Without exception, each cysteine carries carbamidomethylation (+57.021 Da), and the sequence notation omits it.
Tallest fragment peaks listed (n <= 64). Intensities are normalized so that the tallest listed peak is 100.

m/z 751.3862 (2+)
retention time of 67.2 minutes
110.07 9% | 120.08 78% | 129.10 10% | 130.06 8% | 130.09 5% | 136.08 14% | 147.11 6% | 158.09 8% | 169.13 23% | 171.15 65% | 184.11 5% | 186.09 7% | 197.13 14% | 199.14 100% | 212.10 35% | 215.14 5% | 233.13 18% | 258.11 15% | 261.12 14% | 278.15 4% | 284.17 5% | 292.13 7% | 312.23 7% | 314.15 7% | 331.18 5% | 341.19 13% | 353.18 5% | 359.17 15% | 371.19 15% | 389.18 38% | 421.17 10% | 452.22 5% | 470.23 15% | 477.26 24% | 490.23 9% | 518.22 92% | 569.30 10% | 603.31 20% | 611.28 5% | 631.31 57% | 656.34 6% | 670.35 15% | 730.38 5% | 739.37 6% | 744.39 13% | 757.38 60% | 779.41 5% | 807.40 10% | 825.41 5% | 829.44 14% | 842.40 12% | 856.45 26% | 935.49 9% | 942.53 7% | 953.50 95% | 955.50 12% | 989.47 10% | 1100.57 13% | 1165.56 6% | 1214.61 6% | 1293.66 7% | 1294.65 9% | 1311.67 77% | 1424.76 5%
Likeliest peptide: unidentified
Observed mass: 1500.758 Da

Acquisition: Protease for the digest: trypsin. Mass spectrometer: Orbitrap Exploris 480. Fragmentation method: HCD.